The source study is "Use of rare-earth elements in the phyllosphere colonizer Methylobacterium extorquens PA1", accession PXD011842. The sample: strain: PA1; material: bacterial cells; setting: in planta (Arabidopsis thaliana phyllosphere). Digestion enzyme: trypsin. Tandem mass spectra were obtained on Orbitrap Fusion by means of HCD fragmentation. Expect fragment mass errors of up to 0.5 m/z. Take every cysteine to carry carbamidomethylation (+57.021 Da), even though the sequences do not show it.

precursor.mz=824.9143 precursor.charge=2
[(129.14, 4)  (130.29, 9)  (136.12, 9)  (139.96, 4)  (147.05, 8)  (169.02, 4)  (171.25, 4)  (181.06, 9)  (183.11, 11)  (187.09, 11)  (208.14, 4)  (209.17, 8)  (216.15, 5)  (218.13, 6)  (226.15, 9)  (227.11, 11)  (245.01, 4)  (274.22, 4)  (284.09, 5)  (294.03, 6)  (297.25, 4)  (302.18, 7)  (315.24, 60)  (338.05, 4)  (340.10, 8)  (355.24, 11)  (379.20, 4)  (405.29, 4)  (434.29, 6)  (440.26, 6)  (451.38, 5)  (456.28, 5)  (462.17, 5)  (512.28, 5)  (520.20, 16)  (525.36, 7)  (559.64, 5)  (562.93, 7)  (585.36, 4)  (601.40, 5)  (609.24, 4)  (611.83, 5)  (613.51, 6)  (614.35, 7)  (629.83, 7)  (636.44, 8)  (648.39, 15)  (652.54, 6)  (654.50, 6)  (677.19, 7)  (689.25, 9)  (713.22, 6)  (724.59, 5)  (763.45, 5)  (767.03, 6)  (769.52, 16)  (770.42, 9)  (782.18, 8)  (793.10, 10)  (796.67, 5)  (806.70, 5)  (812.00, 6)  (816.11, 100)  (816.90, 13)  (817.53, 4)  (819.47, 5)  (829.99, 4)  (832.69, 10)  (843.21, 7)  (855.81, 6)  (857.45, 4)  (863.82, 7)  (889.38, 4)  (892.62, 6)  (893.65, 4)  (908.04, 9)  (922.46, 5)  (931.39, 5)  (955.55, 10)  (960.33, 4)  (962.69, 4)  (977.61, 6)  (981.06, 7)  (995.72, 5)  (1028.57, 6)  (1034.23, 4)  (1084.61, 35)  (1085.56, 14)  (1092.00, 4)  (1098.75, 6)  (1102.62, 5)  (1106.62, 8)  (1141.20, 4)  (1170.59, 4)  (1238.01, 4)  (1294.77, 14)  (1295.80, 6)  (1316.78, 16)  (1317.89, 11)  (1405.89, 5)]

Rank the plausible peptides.
#1 QPEPIEWDEPLPAK, 99%

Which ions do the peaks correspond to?
816.11	parent-H2O++
315.24	y3+
1084.61	y9+
769.52	y7+
1316.78	b11-H2O+
1085.56	y9+ isotope
1294.77	y11+
1317.89	b11-H2O+ isotope
355.24	b3+
955.55	y8+
226.15	b2+
770.42	y7+ isotope
636.44	y6-H2O+
1106.62	b9-H2O+
209.17	b2-NH3+
525.36	y5+
218.13	y2+
434.29	b4-H2O+
1295.80	y11+ isotope
654.50	y6+
297.25	y3-H2O+
129.14	y1-H2O+
208.14	b2-H2O+

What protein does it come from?
Lon protease (lon, A0AAX3WQH4), residues 779 to 792 (not unique: other genes encoding it, 1).

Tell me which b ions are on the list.
b2 and b3.

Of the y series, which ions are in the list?
y2, y3, y5, y6, y7, y8, y9 and y11.

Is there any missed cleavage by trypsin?
Zero missed sites.